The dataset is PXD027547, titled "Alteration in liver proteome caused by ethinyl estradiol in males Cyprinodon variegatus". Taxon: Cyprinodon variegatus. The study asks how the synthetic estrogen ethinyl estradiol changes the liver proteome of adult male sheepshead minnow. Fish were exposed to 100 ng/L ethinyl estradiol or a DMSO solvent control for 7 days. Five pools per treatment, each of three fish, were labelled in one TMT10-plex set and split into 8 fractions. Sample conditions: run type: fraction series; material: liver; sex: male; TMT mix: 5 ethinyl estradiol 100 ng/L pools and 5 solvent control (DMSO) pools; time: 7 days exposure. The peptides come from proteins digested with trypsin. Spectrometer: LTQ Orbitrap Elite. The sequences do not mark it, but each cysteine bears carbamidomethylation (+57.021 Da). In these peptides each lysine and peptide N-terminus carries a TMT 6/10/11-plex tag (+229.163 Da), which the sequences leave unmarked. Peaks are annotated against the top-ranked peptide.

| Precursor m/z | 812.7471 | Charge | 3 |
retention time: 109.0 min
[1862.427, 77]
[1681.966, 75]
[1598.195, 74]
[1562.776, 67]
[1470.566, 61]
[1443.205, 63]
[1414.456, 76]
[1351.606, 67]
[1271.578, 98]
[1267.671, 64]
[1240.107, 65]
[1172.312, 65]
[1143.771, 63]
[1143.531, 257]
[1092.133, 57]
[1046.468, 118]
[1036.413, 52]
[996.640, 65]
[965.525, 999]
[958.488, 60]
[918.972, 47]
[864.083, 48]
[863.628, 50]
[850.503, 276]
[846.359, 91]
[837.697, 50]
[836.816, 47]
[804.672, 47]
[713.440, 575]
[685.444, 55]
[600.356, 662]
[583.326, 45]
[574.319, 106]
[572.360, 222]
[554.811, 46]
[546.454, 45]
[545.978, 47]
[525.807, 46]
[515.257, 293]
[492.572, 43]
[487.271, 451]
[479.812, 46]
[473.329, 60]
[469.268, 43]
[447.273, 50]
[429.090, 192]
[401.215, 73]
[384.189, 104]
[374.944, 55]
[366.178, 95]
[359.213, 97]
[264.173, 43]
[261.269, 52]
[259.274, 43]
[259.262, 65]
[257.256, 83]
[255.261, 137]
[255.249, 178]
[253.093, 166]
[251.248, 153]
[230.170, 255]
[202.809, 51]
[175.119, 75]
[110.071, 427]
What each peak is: 110.071 = imm. H; 175.119 = y1; 230.170 = whole tag; 253.093 = internal HD; 359.213 = b1; 366.178 = internal IHD; 384.189 = y3-NH3; 401.215 = y3; 487.271 = b2; 515.257 = y4; 572.360 = a3; 574.319 = b8-H2O²⁺; 583.326 = b8²⁺; 600.356 = b3; 685.444 = a4; 713.440 = b4; 846.359 = y7; 850.503 = b5; 965.525 = b6; 1046.468 = y9; 1143.531 = y10; 1271.578 = y11
What it could be:
  EQIIHDLSQPSISEDNPER (prob. 0.99)
PTMs: only the fixed ones; Formula: C100[13C]4H167N28[15N]O38; Precursor mass error: +2.6 ppm; Matched intensity: 66%; Bonds covered: 13 of 18; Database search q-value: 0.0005; Neutral mass: 2435.219 Da; Order not fixed by the main ion series: L7-S8, S11-I12, S13-D15, P17-E18